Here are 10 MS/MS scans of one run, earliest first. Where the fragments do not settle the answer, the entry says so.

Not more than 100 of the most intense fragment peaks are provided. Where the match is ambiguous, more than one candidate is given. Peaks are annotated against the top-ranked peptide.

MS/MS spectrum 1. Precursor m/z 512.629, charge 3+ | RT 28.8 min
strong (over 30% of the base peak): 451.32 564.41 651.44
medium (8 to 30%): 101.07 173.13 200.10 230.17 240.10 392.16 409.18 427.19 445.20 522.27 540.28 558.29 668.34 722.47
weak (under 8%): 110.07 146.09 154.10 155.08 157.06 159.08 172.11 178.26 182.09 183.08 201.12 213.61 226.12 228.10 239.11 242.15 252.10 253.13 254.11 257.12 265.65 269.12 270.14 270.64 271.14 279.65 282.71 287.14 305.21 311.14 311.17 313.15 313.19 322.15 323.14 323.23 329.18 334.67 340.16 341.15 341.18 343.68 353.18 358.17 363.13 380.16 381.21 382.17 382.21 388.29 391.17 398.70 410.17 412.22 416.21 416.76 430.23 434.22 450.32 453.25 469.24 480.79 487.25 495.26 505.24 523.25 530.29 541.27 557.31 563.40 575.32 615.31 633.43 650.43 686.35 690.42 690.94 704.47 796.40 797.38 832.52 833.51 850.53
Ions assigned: a1 at 101.07; int AS at 159.08; a2 at 172.11; int SL-CO at 173.13; b2-H2O at 182.09; b2-NH3 at 183.08; b2 at 200.10; int SL at 201.12; int LQ at 242.15; b3-H2O at 253.13; b3-NH3 at 254.11; int QQ at 257.12; int QAS-H2O at 269.12; b3 at 271.14; y2 2+ at 282.71; int QAS at 287.14; intact tag at 305.21; int SLQ-H2O at 311.17; int SLQ at 329.18; b4-H2O at 340.16; b4-NH3 at 341.15; b4 at 358.17; int SSLQ at 416.21; y5-H2O 2+ at 416.76; b5-H2O at 427.19; b5 at 445.20; y1 at 451.32; y6-H2O 2+ at 480.79; a6 at 530.29; b6-H2O at 540.28; b6 at 558.29; y2 at 564.41; y3-H2O at 633.43; y3 at 651.44; b7-H2O at 668.34; b7 at 686.35; y4-H2O at 704.47; y4 at 722.47; b8-H2O at 796.40; b8-NH3 at 797.38; y5-H2O at 832.52; y5-NH3 at 833.51; y5 at 850.53
Best candidate: QAASSLQQASLK[TMTpro]
P(correct): 0.99
Alternative assignments: -
Formula: C59[13C]7H115N17[15N]2O22
Calculated mass: 1534.8640 Da
Neutral mass: 1534.865 Da
Stretches of unproven order: Q1-A2

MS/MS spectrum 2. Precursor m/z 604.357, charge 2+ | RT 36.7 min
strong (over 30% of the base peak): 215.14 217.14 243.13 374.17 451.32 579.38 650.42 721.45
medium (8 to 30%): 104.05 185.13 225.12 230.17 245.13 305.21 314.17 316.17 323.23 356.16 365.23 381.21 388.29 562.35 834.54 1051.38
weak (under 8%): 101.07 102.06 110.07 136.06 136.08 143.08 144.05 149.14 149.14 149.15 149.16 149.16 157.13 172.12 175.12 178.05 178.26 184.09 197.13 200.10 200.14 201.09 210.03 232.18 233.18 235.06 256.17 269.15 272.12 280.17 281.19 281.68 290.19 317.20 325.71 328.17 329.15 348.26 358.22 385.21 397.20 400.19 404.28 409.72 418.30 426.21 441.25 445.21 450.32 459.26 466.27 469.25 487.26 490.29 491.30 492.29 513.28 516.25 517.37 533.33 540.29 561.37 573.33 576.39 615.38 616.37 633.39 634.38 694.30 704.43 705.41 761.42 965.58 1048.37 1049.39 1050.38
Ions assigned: imm Q at 101.07; a1 at 102.06; imm M at 104.05; int AA at 143.08; int IA-CO at 157.13; int IA at 185.13; int AQ at 200.10; a2 at 215.14; int IM-CO at 217.14; b2-H2O at 225.12; b2 at 243.13; int IM at 245.13; int IAA at 256.17; intact tag at 305.21; int MIA at 316.17; b3-H2O at 356.16; int IMI at 358.22; b3 at 374.17; y1 at 451.32; a4 at 459.26; b4-H2O at 469.25; b4 at 487.26; b5-H2O at 540.29; y2-H2O at 561.37; y2-NH3 at 562.35; y2 at 579.38; y3-NH3 at 633.39; y3 at 650.42; y4-NH3 at 704.43; y4 at 721.45; y5 at 834.54; y6 at 965.58
Best candidate: EIMIAAQK[TMTpro]
P(correct): 0.99
Alternative assignments: -
Formula: C47[13C]7H95N11[15N]2O15S
Calculated mass: 1206.6967 Da
Neutral mass: 1206.699 Da
Stretches of unproven order: E1-I2

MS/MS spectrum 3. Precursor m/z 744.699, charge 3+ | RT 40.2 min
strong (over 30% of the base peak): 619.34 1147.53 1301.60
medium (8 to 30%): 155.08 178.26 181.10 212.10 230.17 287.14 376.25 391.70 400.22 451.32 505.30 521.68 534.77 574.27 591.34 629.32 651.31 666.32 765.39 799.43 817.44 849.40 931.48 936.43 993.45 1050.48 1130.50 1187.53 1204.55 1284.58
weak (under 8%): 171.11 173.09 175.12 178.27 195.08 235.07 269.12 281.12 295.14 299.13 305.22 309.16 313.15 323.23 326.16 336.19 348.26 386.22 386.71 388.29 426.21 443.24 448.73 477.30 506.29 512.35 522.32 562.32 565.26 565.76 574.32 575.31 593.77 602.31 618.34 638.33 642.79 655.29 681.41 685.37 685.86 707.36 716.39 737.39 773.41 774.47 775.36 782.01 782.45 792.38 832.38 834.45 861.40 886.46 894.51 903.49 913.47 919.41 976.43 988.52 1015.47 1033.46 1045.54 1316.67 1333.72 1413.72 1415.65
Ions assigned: int PG at 155.08; int NP at 212.10; y3-H2O at 269.12; y3 at 287.14; int NPT-H2O at 295.14; int PGGS at 299.13; intact tag at 305.22; int PGPG at 309.16; int NPT at 313.15; a1 at 348.26; b1 at 376.25; y4-NH3 at 426.21; y4 at 443.24; a2 at 477.30; b2 at 505.30; y11-H2O 2+ at 565.26; y11-NH3 2+ at 565.76; y11 2+ at 574.27; a3 at 591.34; y12-H2O 2+ at 593.77; b3-NH3 at 602.31; b3 at 619.34; y5 at 629.32; y13-NH3 2+ at 642.79; y13 2+ at 651.31; b4 at 716.39; y6-NH3 at 775.36; y6 at 792.38; b5-H2O at 799.43; b5 at 817.44; y7-NH3 at 832.38; y7 at 849.40; a6 at 903.49; b6-H2O at 913.47; y8-NH3 at 919.41; b6 at 931.48; y8 at 936.43; y9-NH3 at 976.43; y9 at 993.45; y10-NH3 at 1033.46; y10 at 1050.48; y11-NH3 at 1130.50; y11 at 1147.53; y12-NH3 at 1187.53; y12 at 1204.55; y13-NH3 at 1284.58; y13 at 1301.60; y14 at 1415.65
Best candidate: [TMTpro]-AENPTNPGPGGSGYWRPGN
P(correct): 0.99
Alternative assignments: -
Formula: C91[13C]7H143N27[15N]2O31
Calculated mass: 2231.0680 Da
Neutral mass: 2231.075 Da
Stretches of unproven order: P17-N19

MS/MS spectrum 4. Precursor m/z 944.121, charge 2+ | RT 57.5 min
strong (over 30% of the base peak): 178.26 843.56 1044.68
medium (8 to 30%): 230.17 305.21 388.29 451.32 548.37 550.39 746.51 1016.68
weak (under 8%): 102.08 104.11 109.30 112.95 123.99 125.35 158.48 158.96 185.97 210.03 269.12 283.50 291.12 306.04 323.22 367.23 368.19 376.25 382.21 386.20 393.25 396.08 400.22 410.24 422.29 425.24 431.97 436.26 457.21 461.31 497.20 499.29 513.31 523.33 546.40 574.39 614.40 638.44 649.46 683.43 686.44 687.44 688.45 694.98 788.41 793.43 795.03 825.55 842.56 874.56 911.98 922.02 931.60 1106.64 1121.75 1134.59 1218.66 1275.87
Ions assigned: intact tag at 305.21; b5-H2O at 368.19; b5 at 386.20; int PPVV at 393.25; y1 at 451.32; b6 at 499.29; int LK[TMTpro] at 546.40; y2 at 550.39; y6 2+ at 638.44; y3 at 649.46; y7 2+ at 694.98; y4 at 746.51; y9 2+ at 795.03; y5 at 843.56; a8 at 1016.68; b8 at 1044.68; y6 at 1275.87
Best candidate: VAGASLLK[TMTpro]PPVVK[TMTpro]
P(correct): 0.99
Alternative assignments: -
Formula: C76[13C]14H157N17[15N]4O21
Calculated mass: 1886.2214 Da
Neutral mass: 1886.227 Da
Stretches of unproven order: V1-A4

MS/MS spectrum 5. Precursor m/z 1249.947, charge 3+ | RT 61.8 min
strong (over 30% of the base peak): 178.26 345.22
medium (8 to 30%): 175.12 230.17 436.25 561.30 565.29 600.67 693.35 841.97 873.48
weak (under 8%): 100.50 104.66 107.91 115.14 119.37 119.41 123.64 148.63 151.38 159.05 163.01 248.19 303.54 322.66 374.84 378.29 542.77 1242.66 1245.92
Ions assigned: y1 at 175.12; y3 at 345.22; b1 at 436.25; y5 at 561.30; b2 at 565.29; b3 at 693.35; y8 at 873.48
Best candidate: [TMTpro]-MEQFTAQNEEEK[TMTpro]TGGMAGGGPDALQTDGLR isolated at M+1
P(correct): 0.40
Alternative assignments: [TMTpro]-MEQFTAQN[Deamidated]EEEK[TMTpro]TGGMAGGGPDALQTDGLR 0.15; none of these 0.45
The 1 Da shift has two readings: isotope or deamidation.
Neutral mass: 3746.819 Da (M+1 peak)

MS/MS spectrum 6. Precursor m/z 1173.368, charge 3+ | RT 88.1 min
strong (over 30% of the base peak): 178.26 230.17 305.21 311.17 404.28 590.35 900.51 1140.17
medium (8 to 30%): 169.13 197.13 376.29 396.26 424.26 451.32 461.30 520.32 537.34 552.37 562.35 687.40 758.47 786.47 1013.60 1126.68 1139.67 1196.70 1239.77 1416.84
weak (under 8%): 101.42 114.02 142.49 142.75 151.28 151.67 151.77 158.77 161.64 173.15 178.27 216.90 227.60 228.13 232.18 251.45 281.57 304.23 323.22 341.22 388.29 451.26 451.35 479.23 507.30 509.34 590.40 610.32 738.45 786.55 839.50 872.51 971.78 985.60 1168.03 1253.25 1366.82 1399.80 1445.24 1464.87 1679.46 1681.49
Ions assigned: int PV-CO at 169.13; int PV at 197.13; int NL at 228.13; intact tag at 305.21; int PVN at 311.17; int NLL at 341.22; a1 at 376.29; b1 at 404.28; int PVNL at 424.26; y1 at 451.32; b2 at 461.30; int PVNLL at 537.34; y2 at 552.37; a3 at 562.35; b3 at 590.35; b4 at 687.40; y3 at 738.45; a5 at 758.47; b5 at 786.47; y4 at 839.50; b6 at 900.51; a7 at 985.60; b7 at 1013.60; b8 at 1126.68; y14 2+ at 1140.17; y15 2+ at 1196.70; b9 at 1239.77; y16 2+ at 1253.25; y18 2+ at 1366.82; y9-NH3 at 1399.80; y9 at 1416.84; y20 2+ at 1464.87
Best candidate: [TMTpro]-VGEPVNLLIPFQ[Deamidated]GK[TMTpro]PRPQVTWTK[TMTpro]
P(correct): 0.85
Alternative assignments: none of these 0.15
Formula: C146[13C]21H268N34[15N]6O41
Calculated mass: 3517.0642 Da
Neutral mass: 3517.082 Da
Stretches of unproven order: P10-K14, P15-V19

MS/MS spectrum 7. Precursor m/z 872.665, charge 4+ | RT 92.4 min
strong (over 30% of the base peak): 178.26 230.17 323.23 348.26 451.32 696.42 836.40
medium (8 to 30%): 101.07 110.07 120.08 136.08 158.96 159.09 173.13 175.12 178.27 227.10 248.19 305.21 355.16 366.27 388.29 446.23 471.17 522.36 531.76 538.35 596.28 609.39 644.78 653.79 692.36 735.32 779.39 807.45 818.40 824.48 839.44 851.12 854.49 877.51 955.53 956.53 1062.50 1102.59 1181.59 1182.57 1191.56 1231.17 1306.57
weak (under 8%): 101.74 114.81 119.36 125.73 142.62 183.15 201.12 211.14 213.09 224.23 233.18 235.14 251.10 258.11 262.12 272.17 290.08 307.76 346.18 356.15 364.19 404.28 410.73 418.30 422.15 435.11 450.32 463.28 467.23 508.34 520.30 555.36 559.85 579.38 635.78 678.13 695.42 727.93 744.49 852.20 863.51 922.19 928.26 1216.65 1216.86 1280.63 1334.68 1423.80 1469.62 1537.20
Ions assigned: imm Q at 101.07; imm F at 120.08; imm Y at 136.08; int GAE at 258.11; intact tag at 305.21; int YLS-H2O at 346.18; int PEE at 356.15; int YLS at 364.19; int C[Carbamidomethyl]NF at 422.15; y1 at 451.32; b2 at 463.28; int PEED at 471.17; b3 at 520.30; y2 at 522.36; y3 at 609.39; b5 at 692.36; y4 at 696.42; b6 at 779.39; y5-NH3 at 807.45; b7-H2O at 818.40; y5 at 824.48; b7 at 836.40; y6 at 955.53; y6 isotope at 956.53; b9 at 1062.50; y7 at 1102.59; b10 at 1191.56; b11 at 1306.57; b12 at 1469.62
Best candidate: [TMTpro]-GTGGDSGPEEDYLSLGAEAC[Carbamidomethyl]NFMQSSAK[TMTpro] isolated at M+1
P(correct): 0.95
Alternative assignments: -
Formula: C134[13C]14H230N34[15N]4O54S2
Calculated mass: 3485.6212 Da
Neutral mass: 3486.631 Da (M+1 peak)
Stretches of unproven order: G1-T2, G4-D5, P8-E9, L13-N21

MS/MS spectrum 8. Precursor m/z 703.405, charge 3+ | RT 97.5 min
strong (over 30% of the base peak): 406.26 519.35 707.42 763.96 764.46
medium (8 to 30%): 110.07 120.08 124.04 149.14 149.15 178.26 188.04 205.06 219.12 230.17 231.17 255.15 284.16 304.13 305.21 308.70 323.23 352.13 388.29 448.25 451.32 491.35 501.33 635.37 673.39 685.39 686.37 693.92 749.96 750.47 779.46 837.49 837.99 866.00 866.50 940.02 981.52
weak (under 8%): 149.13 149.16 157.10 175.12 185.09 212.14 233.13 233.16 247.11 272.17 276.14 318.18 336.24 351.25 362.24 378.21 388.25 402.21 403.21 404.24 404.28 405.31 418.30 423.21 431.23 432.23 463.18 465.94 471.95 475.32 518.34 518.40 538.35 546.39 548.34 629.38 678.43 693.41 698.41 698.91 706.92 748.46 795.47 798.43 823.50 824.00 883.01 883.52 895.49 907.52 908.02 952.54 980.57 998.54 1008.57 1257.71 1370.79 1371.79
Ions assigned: imm F at 120.08; y2 at 231.17; int GM[Oxidation]V at 304.13; intact tag at 305.21; int LFG at 318.18; int FGM[Oxidation] at 352.13; y3 at 378.21; b1 at 406.26; int PYSD at 463.18; a2 at 491.35; b2-H2O at 501.33; b2 at 519.35; int SDK[TMTpro] at 635.37; b7-H2O 2+ at 698.41; b7-NH3 2+ at 698.91; b7 2+ at 707.42; int SDK[TMTpro]L at 748.46; b8 2+ at 763.96; b8 2+ isotope at 764.46; b4 at 779.46; int YSDK[TMTpro] at 798.43; b9 2+ at 837.49; b9 2+ isotope at 837.99; b10 2+ at 866.00; b10 2+ isotope at 866.50; int PYSDK[TMTpro] at 895.49; b6 at 981.52; int PYSDK[TMTpro]L at 1008.57
Best candidate: [TMTpro]-TIPYSDK[TMTpro]LFGM[Oxidation]VL
P(correct): 0.99
Alternative assignments: -
Formula: C86[13C]14H160N16[15N]4O26S
Calculated mass: 2107.1884 Da
Neutral mass: 2107.193 Da
Stretches of unproven order: P3-Y4, S5-D6, V12-L13

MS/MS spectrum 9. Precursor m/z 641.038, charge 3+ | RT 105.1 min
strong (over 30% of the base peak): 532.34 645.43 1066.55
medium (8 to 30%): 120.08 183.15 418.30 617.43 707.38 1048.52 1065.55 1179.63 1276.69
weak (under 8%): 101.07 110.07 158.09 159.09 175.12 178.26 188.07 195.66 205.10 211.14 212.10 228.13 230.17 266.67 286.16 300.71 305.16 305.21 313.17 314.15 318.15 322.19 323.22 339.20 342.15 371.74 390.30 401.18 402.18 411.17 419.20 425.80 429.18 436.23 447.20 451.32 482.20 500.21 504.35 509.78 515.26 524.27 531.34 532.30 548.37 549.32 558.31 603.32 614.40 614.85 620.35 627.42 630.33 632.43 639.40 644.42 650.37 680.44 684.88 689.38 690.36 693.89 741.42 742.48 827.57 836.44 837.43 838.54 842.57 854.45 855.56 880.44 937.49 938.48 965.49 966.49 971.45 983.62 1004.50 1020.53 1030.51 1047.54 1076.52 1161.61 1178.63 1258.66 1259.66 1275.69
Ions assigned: no ion series assigned
Best candidate: unassigned
Neutral mass: 1920.092 Da

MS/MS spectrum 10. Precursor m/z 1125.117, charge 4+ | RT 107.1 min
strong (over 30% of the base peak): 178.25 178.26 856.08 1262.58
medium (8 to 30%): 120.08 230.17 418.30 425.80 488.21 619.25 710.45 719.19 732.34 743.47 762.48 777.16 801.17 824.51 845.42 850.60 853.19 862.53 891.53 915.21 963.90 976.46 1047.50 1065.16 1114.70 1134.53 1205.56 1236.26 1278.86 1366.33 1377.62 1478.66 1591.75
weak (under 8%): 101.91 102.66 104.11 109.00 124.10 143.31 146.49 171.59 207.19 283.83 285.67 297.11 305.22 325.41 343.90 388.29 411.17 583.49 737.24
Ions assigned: imm F at 120.08; intact tag at 305.22; b1 at 418.30; b2 2+ at 425.80; y4 at 488.21; y5 at 619.25; b11 3+ at 710.45; y6 at 732.34; b12 3+ at 743.47; b13 3+ at 777.16; b15 3+ at 824.51; y7 at 845.42; b2 at 850.60; b7 2+ at 856.08; b16 3+ at 862.53; b17 3+ at 891.53; y8 at 976.46; y9 at 1047.50; b11 2+ at 1065.16; b12 2+ at 1114.70; y10 at 1134.53; y11 at 1205.56; b15 2+ at 1236.26; y12 at 1262.58; y13 at 1377.62; y14 at 1478.66; y15 at 1591.75
Best candidate: [TMTpro]-LK[TMTpro]PAFIK[TMTpro]PYGTVTAANSSFLTDGASAMLIMSED[Dehydrated]R
P(correct): 0.45
Alternative assignments: [TMTpro]-LK[TMTpro]PAFIK[TMTpro]PYGTVTAANSSFLTDGASAMLIMSE[Dehydrated]DR 0.20; [TMTpro]-LK[TMTpro]PAFIK[TMTpro]PYGTVTAANSSFLTDGASAMLIMS[Dehydrated]EDR 0.20
The fragments leave the site open.
Neutral mass: 4496.439 Da

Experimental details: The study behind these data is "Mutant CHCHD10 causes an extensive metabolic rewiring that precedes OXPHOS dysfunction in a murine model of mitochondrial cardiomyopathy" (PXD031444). Taxon: Mus musculus. Experimental condition: material: heart. Proteins were proteolysed with trypsin. Instrument and fragmentation method: Orbitrap Fusion Lumos, HCD.